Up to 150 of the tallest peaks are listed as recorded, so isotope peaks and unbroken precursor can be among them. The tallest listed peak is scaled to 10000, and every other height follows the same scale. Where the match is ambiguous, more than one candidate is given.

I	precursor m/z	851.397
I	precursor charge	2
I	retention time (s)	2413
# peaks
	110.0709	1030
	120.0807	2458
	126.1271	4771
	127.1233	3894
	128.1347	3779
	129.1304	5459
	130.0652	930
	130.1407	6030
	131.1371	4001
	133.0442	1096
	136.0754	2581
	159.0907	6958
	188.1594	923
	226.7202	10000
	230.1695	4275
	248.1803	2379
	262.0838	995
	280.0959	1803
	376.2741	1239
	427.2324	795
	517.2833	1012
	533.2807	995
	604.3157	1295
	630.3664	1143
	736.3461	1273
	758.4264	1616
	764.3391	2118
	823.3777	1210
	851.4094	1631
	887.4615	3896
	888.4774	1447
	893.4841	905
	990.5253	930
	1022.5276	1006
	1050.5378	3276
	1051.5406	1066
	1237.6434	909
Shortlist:
* [TMT6plex]-GETLQEYWWC[Carbamidomethyl]T - 0.90
Molecular formula: C75[13C]4H109N16[15N]O23S
Explained intensity: 66%
Observed mass: 1700.779 Da
Peak annotations:
ion	m/z
y2	280.0959
b3	517.2833
b4	630.3664
b5	758.4264
b6	887.4615
b7	1050.5378
y2-H2O	262.0838
a7	1022.5276
Imm-C(cam)	133.0442
Imm-Y	136.0754
Imm-W	159.0907
tag ion	230.1695
reporter	126.1271
reporter	127.1233
reporter	128.1347
reporter	129.1304
reporter	130.1407
reporter	131.1371
b6 isotope	888.4774
b7 isotope	1051.5406

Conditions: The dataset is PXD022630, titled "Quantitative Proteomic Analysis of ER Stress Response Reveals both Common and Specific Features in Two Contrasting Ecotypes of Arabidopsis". Sample species: Arabidopsis thaliana. The sample: material: whole seedlings. enzyme=trypsin. Fragmentation: HCD; instrument: Q Exactive.